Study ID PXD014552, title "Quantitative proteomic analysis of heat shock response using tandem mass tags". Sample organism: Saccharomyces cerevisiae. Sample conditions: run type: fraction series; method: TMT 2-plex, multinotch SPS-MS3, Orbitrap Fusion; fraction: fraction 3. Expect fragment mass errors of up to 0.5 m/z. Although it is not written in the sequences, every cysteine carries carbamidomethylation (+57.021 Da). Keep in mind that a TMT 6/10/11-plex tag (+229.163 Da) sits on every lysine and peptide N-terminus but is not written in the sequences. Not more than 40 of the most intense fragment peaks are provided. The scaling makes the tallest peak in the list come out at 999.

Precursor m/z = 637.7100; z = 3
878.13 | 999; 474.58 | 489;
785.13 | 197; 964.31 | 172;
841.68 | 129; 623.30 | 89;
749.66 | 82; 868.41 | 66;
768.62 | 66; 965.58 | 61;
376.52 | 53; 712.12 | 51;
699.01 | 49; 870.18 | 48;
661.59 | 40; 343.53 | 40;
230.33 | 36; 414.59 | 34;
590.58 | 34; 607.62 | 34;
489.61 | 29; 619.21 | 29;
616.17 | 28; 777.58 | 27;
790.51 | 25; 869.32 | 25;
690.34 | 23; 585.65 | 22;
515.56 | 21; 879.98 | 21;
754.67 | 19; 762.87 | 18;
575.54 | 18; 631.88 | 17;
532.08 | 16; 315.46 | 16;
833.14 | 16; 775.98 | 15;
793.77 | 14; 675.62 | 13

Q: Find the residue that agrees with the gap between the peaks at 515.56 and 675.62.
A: The peaks are 160.06 apart, matching cysteine (C) with carbamidomethylation with residue mass 160.03.

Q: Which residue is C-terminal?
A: It is lysine (K).

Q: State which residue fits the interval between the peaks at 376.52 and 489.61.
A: The spacing of 113.09 matches leucine or isoleucine (L/I), whose residue mass is 113.08.

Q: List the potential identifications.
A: LATCSSDKTIK (confidence 99%)

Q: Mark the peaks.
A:
785.13,y10 2+
749.66,y9 2+
768.62,b10 2+
376.52,y1
712.12,b9 2+
661.59,b8 2+
343.53,b1
414.59,b2
590.58,y3
489.61,y2
619.21,y7 2+
515.56,b3
675.62,b4

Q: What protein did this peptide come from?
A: Protein transport protein SEC13 (SEC13, Q04491), residues 24 to 34.

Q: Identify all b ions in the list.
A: b1, b2, b3, b4, b8, b9 and b10.

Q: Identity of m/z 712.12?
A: The identity of the m/z 712.12 peak is b9 2+: the first 9 residues (LATCSSDKT), charge 2+.

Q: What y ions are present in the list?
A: y1, y2, y3, y7, y9 and y10.